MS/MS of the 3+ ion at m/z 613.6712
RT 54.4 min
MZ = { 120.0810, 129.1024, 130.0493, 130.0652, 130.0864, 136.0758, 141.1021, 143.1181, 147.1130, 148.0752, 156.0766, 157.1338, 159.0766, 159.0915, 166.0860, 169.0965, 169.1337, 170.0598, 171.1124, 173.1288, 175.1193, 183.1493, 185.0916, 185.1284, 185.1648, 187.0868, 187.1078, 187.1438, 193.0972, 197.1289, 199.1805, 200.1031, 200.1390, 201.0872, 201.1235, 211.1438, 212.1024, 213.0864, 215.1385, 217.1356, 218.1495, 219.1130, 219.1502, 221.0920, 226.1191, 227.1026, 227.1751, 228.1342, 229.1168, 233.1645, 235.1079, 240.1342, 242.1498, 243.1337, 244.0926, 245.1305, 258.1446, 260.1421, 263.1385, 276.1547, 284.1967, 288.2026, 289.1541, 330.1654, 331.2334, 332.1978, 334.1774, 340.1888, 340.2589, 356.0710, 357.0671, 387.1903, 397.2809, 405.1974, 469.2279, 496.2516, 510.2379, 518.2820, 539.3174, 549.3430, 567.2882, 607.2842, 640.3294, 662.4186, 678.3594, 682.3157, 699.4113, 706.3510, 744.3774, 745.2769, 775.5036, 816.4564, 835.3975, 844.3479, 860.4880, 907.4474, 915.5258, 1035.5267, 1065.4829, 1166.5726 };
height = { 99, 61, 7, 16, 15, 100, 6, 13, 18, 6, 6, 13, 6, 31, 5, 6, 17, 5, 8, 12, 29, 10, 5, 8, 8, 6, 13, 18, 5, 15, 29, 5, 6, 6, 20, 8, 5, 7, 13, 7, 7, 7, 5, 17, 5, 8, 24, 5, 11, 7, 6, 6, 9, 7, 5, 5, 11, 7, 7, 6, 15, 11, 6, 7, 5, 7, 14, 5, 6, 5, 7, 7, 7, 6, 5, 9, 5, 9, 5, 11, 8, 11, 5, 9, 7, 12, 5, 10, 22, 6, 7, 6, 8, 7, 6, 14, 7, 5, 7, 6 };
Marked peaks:
* 136.0758 = Y immonium
* 129.1024 = y1-H2O
* 744.3774 = y6
* 147.1130 = y1
* 221.0920 = b2
* 130.0864 = y1-NH3
* 284.1967 = int GLL
* 907.4474 = y7
* 334.1774 = b3
* 258.1446 = y2-H2O
* 518.2820 = y4
* 397.2809 = int GLLI
* 915.5258 = b8-NH3
* 387.1903 = y3-H2O
* 1166.5726 = y9
* 340.2589 = int LLI
* 276.1547 = y2
* 405.1974 = y3
* 640.3294 = y10++
* 340.1888 = int PEI
* 193.0972 = a2
* 539.3174 = b9-H2O++
* 1035.5267 = y8
* 469.2279 = int PEIE
Peptide candidates:
1. YGLLILMKYPEIEEK	0.99
Mods: none | Elemental formula: C87H139N17O24S | Calculated monoisotopic mass: 1837.9900 Da | Intensity explained: 32% | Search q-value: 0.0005 | Protein: Cytochrome P450 2E1 (Cyp2e1, Q05421) | Position in protein: 310-324 | Organism: Mus musculus | Measured neutral mass: 1837.992 Da | Stretches of unproven order: Y1-G2, P10-E11

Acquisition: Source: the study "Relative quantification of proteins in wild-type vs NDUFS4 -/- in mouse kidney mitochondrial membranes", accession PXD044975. Sample: Mus musculus. Conditions of this sample: material: kidney mitochondrial membranes; genotype: wild type; health: healthy; time: age 4-5 weeks. Proteolysis was carried out with trypsin. The fragmentation method was HCD, and the measurements were made on Q Exactive HF.